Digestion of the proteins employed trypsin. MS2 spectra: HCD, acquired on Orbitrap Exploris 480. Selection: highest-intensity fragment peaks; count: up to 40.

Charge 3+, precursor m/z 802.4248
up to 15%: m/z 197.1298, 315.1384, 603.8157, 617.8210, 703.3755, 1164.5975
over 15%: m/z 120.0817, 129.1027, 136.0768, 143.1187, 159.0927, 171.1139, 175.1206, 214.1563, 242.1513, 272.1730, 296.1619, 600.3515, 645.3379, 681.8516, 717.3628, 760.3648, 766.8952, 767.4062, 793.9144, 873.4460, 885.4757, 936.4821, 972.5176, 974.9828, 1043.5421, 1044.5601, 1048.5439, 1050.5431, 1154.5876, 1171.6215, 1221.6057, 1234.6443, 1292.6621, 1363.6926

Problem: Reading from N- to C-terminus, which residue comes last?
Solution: Arginine (R)

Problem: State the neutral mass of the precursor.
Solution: With 1.00728 as the proton mass, (m/z − 1.00728) × 3 = 2404.253 Da.

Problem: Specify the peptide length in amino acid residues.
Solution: 21 residues long.

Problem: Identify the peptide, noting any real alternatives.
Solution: KRVDIASDYWQAVLDSTGQPR [very likely]

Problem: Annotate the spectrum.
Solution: imm Y 136.0768 | int. AV-CO 143.1187 | imm W 159.0927 | int. AV 171.1139 | y1 175.1206 | y2 272.1730 | b10++ 617.8210 | y6 645.3379 | b11++ 681.8516 | b12++ 717.3628 | y7 760.3648 | b13++ 766.8952 | y8 873.4460 | b8 885.4757 | y9 972.5176 | b17++ 974.9828 | y10 1043.5421 | b9 1048.5439 | y11-NH3 1154.5876 | y11 1171.6215 | b10 1234.6443
Apparently also in the isolation window: QIAAGDLDEAYAVLR (2+, m/z 802.93): b2 242.1513 | y8 936.4821 | y10 1164.5975 | y12 1292.6621 | y13 1363.6926